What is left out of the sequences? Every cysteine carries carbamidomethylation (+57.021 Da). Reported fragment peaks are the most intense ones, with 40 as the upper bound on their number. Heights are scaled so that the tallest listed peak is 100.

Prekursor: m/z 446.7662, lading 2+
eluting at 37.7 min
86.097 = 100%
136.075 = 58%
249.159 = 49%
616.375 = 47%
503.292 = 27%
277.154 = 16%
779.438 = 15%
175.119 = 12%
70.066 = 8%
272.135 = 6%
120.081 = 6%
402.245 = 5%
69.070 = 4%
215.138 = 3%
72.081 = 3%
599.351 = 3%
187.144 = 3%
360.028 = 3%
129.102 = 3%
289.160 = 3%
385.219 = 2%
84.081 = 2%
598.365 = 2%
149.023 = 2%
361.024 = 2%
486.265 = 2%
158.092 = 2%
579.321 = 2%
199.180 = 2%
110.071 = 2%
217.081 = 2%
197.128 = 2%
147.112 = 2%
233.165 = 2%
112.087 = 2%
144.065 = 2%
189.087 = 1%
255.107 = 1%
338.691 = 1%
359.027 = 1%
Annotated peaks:
175.12	y1
289.16	y2
402.25	y3
503.29	y4
616.38	y5
779.44	y6
277.15	b2
158.09	y1-NH3
272.14	y2-NH3
385.22	y3-NH3
486.27	y4-NH3
598.37	y5-H2O
599.35	y5-NH3
249.16	a2
187.14	internal-IT-CO
197.13	internal-IT-H2O
215.14	internal-IT
86.10	imm L/I
112.09	imm R-NH3
136.08	imm Y
Match: IYITLNR
Probability: 99%
Monoisotopic mass: 891.5178 Da
Matched intensity: 88%
Bonds covered: 6 of 6
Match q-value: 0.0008
Protein match: Clathrin heavy chain (CHC, B7G4Y3)

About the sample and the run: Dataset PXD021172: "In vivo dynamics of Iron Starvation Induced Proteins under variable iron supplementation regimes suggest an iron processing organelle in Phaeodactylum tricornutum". The origin of the sample is Phaeodactylum tricornutum. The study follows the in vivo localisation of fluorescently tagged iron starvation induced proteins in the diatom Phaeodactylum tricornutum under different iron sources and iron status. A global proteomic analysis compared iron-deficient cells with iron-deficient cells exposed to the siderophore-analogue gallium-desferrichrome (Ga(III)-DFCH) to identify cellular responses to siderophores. Conditions of this sample: material: cells. The peptides come from proteins digested with trypsin. Spectra from Q Exactive Plus.